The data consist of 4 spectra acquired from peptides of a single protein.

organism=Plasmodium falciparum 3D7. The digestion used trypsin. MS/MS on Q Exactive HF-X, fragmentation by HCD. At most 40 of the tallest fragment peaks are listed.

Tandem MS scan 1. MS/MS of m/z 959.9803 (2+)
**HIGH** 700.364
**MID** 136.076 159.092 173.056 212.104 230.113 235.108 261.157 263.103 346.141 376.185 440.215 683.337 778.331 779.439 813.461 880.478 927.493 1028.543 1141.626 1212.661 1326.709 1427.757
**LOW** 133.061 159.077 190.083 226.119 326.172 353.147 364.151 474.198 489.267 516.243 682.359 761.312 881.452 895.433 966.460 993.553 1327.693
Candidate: DFTQTNALTNLPNLDNK
ID confidence: high
Ions assigned: {"y6": 700.364, "y9": 1028.543, "a2": 235.108, "y10": 1141.626, "y12": 1326.709, "b2": 263.103, "internal-TQ": 230.113, "y8": 927.493, "y13": 1427.757, "y2": 261.157, "y6-NH3": 683.337, "y3": 376.185, "b3-H2O": 346.141, "internal-PN": 212.104, "y11": 1212.661, "b7": 778.331, "internal-PNLD": 440.215, "b3": 364.151, "y6-H2O": 682.359, "y4": 489.267, "b4-H2O": 474.198, "b7-NH3": 761.312}

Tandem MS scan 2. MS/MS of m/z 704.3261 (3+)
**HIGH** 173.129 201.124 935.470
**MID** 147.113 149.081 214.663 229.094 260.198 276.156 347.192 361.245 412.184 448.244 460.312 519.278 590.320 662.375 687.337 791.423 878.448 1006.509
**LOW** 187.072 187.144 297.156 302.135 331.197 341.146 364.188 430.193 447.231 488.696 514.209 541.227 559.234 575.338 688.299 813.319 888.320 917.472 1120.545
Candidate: SLYGNNNNNNAGSESDVTLK
ID confidence: high
Ions assigned: {"a2": 173.129, "y9": 935.470, "b2": 201.124, "y3": 361.245, "y6": 662.375, "y8": 878.448, "y10": 1006.509, "y7": 791.423, "y1": 147.113, "y4": 460.312, "y2": 260.198, "internal-NN": 229.094, "b3": 364.188, "y11": 1120.545, "y5": 575.338, "internal-SDV": 302.135}

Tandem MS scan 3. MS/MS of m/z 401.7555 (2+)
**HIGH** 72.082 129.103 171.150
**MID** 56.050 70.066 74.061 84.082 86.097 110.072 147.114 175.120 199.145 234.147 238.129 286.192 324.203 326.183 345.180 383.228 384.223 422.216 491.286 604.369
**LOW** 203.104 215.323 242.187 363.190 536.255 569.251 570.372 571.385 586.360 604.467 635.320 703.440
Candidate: VVIKESK
ID confidence: high
Ions assigned: {"immonium V": 72.082, "a2": 171.150, "y1-H2O": 129.103, "immonium K-NH3": 84.082, "immonium L/I": 86.097, "y5": 604.369, "b2": 199.145, "y1": 147.114, "y2": 234.147, "y4": 491.286, "y3-H2O": 345.180, "y3": 363.190, "y6": 703.440, "internal-IK": 242.187, "y5-H2O": 586.360}

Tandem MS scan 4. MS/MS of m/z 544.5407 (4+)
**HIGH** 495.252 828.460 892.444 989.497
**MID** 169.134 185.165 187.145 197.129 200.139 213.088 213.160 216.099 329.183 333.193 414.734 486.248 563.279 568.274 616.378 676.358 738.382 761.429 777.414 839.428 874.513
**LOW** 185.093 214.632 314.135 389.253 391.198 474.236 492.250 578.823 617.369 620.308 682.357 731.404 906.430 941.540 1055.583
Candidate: KDFTQTNALTNLPNLDNKK
ID confidence: high
Ions assigned: {"y7": 828.460, "internal-LTN": 329.183, "y7++": 414.734, "internal-PNLDNK": 682.357, "b5": 620.308, "b4-H2O": 474.236, "y10++": 578.823, "b8": 906.430, "y8": 941.540, "y6": 731.404, "b3": 391.198, "y5": 617.369, "y3": 389.253, "b4": 492.250, "y9": 1055.583}

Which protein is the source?
High molecular weight rhoptry protein 2 (RhopH2, C0H571).

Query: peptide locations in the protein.
SLYGNNNNNNAGSESDVTLK (103-122), KDFTQTNALTNLPNLDNKK (476-494), DFTQTNALTNLPNLDNK (477-493), VVIKESK (1225-1231).

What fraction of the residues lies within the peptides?
covered=46; length=1378 residues; coverage=3%